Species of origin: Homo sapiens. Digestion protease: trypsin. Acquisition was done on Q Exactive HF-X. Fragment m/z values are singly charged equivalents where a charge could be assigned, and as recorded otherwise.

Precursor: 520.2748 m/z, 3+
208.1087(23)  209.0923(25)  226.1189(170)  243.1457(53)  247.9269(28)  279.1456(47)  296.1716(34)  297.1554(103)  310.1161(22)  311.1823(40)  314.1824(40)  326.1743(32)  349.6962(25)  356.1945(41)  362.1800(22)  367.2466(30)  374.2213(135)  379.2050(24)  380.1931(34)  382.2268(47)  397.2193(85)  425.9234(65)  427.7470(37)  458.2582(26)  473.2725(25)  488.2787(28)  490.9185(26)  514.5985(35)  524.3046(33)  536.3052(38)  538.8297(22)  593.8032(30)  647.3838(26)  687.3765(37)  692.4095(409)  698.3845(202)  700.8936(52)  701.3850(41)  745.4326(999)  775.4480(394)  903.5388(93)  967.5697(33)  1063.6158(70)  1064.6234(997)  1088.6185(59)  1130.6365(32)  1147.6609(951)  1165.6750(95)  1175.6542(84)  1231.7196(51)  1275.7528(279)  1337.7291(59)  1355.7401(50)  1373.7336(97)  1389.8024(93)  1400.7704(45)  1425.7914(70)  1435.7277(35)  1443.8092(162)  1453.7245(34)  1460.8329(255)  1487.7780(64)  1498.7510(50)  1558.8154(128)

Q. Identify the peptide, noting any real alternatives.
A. ANKT(ph)PLRPLDPTR
Assignment confidence: confident
Also possible: -

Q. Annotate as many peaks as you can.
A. 1064.6234 y(9), 1147.6609 y(10)-H3PO4, 692.4095 internal PLRPLD, 1275.7528 y(11)-H3PO4, 698.3845 y(6), 1558.8154 precursor, 297.1554 b(3)-NH3, 1373.7336 y(11), 1389.8024 y(12)-H3PO4, 397.2193 b(4)-H3PO4, 1487.7780 y(12), 1088.6185 b(10)-H3PO4, 243.1457 internal NK, 356.1945 y(3)-NH3, 314.1824 b(3), 427.7470 y(7)++, 687.3765 y(11)++, 514.5985 precursor-NH3+++, 296.1716 b(3)-H2O, 967.5697 y(8), 524.3046 y(9)-NH3++, 326.1743 internal PLD, 593.8032 b(10)++, 367.2466 internal PLR, 349.6962 y(6)++, 310.1161 internal KT(ph)

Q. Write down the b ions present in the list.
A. b3 and b10.

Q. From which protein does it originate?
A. Eukaryotic translation initiation factor 4 gamma 1 (EIF4G1, Q04637), residues 644 to 656.

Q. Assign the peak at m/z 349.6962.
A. The ion observed at m/z 349.6962 is y(6)++. It represents the last 6 residues (PLDPTR), charge 2+.